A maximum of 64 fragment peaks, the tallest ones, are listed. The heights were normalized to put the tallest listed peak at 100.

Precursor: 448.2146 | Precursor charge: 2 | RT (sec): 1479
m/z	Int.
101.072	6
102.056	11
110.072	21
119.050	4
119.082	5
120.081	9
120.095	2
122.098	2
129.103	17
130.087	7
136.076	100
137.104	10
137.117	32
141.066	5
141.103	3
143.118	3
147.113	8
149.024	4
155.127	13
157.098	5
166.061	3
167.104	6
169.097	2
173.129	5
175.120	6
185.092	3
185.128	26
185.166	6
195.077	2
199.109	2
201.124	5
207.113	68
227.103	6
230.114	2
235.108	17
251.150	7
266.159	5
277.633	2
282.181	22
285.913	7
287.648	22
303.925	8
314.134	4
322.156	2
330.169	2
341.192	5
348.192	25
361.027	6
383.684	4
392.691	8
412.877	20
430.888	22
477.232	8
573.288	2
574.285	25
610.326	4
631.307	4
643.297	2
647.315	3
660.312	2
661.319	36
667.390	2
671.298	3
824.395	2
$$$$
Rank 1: AYSPEYR[Label:13C(6)15N(4)] (confidence 0.99)
Theoretical neutral mass: 894.4111 Da
Share of listed intensity explained: 52%
Backbone bonds with an ion: 6 of 6
From protein: Tight junction protein 2 (TJP2, Q9UDY2)
Precursor neutral mass: 894.415 Da
Marked peaks: [(102.056, "immonium E"), (136.076, "immonium Y"), (157.098, "internal SP-CO"), (185.092, "internal SP"), (185.128, "y1"), (199.109, "internal PE-CO"), (207.113, "a2"), (227.103, "internal PE"), (235.108, "b2"), (287.648, "y4 2+"), (314.134, "internal SPE"), (322.156, "y5-H2O 2+"), (348.192, "y2"), (477.232, "y3"), (574.285, "y4"), (661.319, "y5"), (824.395, "y6")]

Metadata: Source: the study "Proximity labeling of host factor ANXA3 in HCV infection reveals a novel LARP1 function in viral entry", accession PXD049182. The sample: organism: Homo sapiens; hepatitis C virus; strain: Huh7.5; material: cell lysate streptavidin pull-down; extract: biotinylated proteins, streptavidin enrichment, in-gel trypsin digest. For digestion, trypsin was used. Acquisition: HCD on Q Exactive.